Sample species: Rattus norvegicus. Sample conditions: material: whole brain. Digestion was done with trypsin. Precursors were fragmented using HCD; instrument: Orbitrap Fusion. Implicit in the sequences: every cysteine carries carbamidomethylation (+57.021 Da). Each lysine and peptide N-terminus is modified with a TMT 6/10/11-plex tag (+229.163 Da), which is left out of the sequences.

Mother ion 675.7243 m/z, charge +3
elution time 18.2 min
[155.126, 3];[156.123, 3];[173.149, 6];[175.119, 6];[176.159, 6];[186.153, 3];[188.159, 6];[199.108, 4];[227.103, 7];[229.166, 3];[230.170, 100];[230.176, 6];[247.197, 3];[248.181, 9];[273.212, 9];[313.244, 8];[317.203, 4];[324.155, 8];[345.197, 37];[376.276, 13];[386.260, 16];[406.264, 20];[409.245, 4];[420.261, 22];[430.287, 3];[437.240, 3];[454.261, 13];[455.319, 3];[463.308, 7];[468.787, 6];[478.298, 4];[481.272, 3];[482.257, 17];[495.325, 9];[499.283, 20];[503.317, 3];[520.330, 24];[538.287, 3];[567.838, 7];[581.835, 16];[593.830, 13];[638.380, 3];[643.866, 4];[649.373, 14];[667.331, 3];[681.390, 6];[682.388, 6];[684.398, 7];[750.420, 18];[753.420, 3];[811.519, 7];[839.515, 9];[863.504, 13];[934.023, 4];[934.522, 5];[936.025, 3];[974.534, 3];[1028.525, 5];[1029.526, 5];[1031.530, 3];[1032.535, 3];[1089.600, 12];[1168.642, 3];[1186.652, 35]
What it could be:
- DHKPPELTEGSK (99%)
Formula: C81[13C]12H152N19[15N]3O27; Calculated mass: 2024.1511 Da; Matched intensity: 68%
Fragment ions:
int. PE-CO 199.11
int. PE 227.10
whole tag 230.17
a1 317.20
int. PPE 324.16
b1 345.20
y1 376.28
b3^2+ 420.26
int. PPEL 437.24
a2 454.26
int. KP 455.32
y2 463.31
b4^2+ 468.79
b2 482.26
int. HK 495.33
y3 520.33
int. PPELT 538.29
b6^2+ 581.84
y9^2+ 593.83
b7^2+ 638.38
y4 649.37
int. PPELTE 667.33
y5 750.42
b9^2+ 753.42
a3 811.52
b3 839.52
y6 863.50
y7-H2O 974.53
y8 1089.60
y9-H2O 1168.64
y9 1186.65